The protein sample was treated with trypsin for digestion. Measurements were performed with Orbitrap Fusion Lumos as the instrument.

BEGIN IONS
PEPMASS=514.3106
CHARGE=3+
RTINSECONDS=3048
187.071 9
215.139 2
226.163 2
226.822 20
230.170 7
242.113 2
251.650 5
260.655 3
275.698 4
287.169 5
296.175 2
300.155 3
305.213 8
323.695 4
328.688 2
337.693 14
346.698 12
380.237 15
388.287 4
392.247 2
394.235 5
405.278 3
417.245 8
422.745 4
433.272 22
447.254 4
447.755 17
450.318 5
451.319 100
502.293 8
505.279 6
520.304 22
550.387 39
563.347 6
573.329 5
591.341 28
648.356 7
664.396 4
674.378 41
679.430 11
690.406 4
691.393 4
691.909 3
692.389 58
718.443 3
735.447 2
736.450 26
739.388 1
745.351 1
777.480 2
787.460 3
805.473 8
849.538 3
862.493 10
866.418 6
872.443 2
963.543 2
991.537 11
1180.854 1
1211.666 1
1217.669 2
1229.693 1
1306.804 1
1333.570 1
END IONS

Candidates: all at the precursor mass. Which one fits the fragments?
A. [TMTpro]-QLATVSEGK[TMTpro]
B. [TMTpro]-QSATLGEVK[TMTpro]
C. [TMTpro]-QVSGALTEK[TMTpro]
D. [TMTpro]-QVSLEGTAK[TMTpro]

Answer: B

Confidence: almost certain
Peak assignments: 187.071 -> GE internal; 215.139 -> TL internal; 226.163 -> y1++; 275.698 -> y2++; 300.155 -> LGE internal; 305.213 -> cleaved tag; 405.278 -> a1; 433.272 -> b1; 451.319 -> y1; 502.293 -> b2-H2O; 520.304 -> b2; 550.387 -> y2; 563.347 -> a3; 573.329 -> b3-H2O; 591.341 -> b3; 664.396 -> a4; 674.378 -> b4-H2O; 679.430 -> y3; 692.389 -> b4; 718.443 -> y4-H2O; 736.450 -> y4; 777.480 -> a5; 787.460 -> b5-H2O; 805.473 -> b5; 849.538 -> y5; 862.493 -> b6; 963.543 -> a7; 991.537 -> b7